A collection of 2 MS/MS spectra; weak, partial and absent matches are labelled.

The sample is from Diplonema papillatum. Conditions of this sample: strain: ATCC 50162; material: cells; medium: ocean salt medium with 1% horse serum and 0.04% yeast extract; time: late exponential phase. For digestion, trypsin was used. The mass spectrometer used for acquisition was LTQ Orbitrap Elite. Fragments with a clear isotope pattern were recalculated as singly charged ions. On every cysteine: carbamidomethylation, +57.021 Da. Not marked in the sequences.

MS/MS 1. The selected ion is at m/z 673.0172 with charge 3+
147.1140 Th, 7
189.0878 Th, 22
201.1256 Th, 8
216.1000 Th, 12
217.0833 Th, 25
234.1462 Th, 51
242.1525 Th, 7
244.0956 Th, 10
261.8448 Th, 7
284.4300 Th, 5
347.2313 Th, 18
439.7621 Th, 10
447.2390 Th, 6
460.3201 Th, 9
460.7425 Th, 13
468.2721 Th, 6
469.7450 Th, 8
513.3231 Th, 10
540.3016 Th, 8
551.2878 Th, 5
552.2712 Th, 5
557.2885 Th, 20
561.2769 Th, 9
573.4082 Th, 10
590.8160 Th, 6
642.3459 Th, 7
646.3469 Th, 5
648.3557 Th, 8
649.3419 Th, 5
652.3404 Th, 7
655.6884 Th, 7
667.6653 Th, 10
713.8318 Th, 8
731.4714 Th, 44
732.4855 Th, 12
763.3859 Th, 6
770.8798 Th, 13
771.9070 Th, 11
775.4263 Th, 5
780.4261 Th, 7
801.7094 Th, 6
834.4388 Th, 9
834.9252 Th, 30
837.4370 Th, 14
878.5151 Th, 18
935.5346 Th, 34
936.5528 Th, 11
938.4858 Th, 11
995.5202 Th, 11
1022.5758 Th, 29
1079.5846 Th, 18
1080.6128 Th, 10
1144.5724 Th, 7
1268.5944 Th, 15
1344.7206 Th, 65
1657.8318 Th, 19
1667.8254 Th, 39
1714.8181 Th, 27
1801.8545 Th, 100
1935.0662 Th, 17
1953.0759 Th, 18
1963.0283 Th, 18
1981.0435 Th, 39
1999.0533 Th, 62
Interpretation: QLSHSLGGGTGSGM[+15.9949]GTLLISK
Estimated probability: 0.99
Modified residues: oxidation on M14
Theoretical neutral mass: 2016.0310 Da
Mass error: -0.6 ppm
Peak identities: [(147.1140, "y1"), (216.1000, "internal GGT"), (234.1462, "y2"), (242.1525, "b2"), (347.2313, "y3"), (439.7621, "y8++"), (460.3201, "y4"), (460.7425, "b10-H2O++"), (468.2721, "y9++"), (469.7450, "b10++"), (540.3016, "y11++"), (561.2769, "b13-H2O++"), (573.4082, "y5"), (590.8160, "y12++"), (648.3557, "b6-H2O"), (649.3419, "b6-NH3"), (713.8318, "b16-H2O++"), (731.4714, "y7"), (732.4855, "y7 isotope"), (763.3859, "b8-NH3"), (770.8798, "b17-NH3++"), (780.4261, "b8"), (837.4370, "b9"), (878.5151, "y8"), (935.5346, "y9"), (936.5528, "y9 isotope"), (938.4858, "b10"), (995.5202, "b11"), (1022.5758, "y10"), (1079.5846, "y11"), (1268.5944, "b14-H2O")]

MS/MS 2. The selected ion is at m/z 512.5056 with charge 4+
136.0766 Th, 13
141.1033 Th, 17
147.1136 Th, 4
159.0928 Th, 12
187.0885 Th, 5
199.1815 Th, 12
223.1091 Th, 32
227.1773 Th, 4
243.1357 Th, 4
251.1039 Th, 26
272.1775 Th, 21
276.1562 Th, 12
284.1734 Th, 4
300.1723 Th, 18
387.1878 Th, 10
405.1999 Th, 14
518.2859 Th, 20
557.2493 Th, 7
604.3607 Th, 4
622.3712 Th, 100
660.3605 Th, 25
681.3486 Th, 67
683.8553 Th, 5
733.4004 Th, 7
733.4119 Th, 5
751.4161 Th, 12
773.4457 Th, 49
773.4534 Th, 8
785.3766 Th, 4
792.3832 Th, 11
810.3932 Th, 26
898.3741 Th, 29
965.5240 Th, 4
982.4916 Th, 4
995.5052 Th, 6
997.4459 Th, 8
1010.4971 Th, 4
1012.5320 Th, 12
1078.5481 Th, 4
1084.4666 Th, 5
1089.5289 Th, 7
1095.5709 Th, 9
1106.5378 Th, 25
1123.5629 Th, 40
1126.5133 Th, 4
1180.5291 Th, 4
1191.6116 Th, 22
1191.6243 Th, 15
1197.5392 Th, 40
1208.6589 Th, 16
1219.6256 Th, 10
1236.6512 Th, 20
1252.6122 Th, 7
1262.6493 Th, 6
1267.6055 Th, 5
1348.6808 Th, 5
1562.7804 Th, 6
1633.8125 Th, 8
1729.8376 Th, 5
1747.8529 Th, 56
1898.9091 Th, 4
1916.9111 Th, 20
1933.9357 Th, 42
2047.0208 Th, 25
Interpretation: IICHLKDDQ[+0.9840]LEYLEEK
Estimated probability: 0.80
Could also be: IICHLKDDQLEYLEEK isolated at M+1, probability 0.10
Deamidation and a 13C precursor both add about 1 Da.
Peak identities (top candidate): [(136.0766, "immonium Y"), (147.1136, "y1"), (199.1815, "a2"), (227.1773, "b2"), (276.1562, "y2"), (387.1878, "y3-H2O"), (405.1999, "y3"), (518.2859, "y4"), (681.3486, "y5"), (792.3832, "y6-H2O"), (810.3932, "y6"), (995.5052, "b8"), (1106.5378, "b9-H2O"), (1219.6256, "b10-H2O"), (1348.6808, "b11-H2O"), (1916.9111, "y15-NH3"), (1933.9357, "y15"), (2047.0208, "parent")]